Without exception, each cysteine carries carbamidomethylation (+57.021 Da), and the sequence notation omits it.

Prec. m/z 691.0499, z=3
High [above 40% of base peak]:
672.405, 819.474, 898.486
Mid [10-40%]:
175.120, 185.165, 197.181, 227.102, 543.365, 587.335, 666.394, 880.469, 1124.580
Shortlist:
1. VLARPEMTPEKFEAILAR (90%)
Explained intensity: 96%
Backbone bonds with an ion: 7 of 17
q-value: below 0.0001
Source protein: Dephospho-CoA kinase (coaE, P58100)
Precursor neutral mass: 2070.128 Da
Residues whose order the peaks leave open: V1-E6, M7-T8, P9-E10, A14-A17
What each peak is: 175.120 is y1; 185.165 is a2; 227.102 is internal PE; 543.365 is y5; 587.335 is y10++; 666.394 is b6; 672.405 is y6; 819.474 is y7; 880.469 is b8-H2O; 898.486 is b8; 1124.580 is b10

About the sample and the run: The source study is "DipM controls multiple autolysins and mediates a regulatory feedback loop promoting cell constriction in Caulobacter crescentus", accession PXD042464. The biological material was derived from Caulobacter vibrioides. Sample conditions: strain: NA1000 derivative; material: cells; extract: anti-FLAG co-immunoprecipitation after formaldehyde crosslinking. The proteins were cleaved with trypsin. Spectra were acquired by HCD fragmentation; the instrument was Q Exactive Plus.